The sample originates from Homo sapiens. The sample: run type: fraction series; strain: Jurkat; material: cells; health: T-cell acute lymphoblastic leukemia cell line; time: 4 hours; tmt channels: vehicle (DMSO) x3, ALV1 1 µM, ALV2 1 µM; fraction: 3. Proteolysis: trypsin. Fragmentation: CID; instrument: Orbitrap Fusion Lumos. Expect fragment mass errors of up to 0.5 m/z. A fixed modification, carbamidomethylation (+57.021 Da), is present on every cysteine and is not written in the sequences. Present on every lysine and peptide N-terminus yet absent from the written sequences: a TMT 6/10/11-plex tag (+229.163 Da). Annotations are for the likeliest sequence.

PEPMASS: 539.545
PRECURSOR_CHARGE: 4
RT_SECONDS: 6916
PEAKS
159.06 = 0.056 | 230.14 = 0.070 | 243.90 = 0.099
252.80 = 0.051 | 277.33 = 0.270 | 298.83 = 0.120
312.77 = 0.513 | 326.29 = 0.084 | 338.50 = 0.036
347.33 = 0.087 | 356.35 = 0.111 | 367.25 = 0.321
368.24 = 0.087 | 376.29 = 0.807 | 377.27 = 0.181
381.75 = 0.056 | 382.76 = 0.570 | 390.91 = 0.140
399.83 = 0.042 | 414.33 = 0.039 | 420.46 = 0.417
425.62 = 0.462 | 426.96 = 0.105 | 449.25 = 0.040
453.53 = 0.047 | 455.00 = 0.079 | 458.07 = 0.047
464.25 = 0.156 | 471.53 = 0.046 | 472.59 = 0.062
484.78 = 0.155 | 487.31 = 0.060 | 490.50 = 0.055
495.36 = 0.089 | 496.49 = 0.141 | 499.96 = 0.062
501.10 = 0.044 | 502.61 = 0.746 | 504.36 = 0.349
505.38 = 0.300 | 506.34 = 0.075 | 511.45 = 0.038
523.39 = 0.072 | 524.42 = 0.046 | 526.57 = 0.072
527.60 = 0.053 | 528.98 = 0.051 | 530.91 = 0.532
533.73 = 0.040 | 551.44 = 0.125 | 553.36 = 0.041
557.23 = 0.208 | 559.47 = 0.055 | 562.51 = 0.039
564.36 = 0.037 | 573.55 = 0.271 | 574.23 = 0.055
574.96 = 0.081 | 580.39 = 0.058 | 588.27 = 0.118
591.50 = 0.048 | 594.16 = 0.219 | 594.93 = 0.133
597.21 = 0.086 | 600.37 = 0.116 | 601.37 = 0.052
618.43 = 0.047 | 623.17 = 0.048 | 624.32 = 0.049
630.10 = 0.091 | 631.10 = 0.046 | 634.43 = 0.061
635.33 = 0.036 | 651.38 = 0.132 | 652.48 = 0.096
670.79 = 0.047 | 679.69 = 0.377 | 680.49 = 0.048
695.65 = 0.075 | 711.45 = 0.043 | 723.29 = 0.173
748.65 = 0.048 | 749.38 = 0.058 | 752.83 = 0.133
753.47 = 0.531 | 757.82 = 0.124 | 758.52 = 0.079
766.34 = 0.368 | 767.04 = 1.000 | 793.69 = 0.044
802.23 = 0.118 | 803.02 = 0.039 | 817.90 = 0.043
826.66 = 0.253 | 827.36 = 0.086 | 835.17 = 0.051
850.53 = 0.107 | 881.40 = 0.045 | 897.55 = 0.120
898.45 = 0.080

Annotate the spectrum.
mz,ion
376.29,y1
504.36,y2
651.38,y3
326.29,y3++
897.55,y5
679.69,y9++
723.29,y10++
802.23,y12++
597.21,y13+++
367.25,b1
553.36,b2
277.33,b2++
624.32,b3
312.77,b3++
711.45,b4
356.35,b4++
573.55,b8++
382.76,b8+++
630.10,b9++
420.46,b9+++
464.25,b10+++
752.83,b11++
502.61,b11+++
826.66,b12++
594.16,b13+++
766.34,y4 or y11++
159.06,W immonium
368.24,b1 13C
377.27,y1 13C
898.45,y5 13C

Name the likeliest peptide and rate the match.
HWASSPLHIMDFQK (confidence 0.99)

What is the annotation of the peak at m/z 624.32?
m/z 624.32 is labelled b3, which refers to the first 3 residues (HWA), charge 1+.

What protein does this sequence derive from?
Guanine nucleotide exchange protein SMCR8 (SMCR8, Q8TEV9), residues 766 to 779.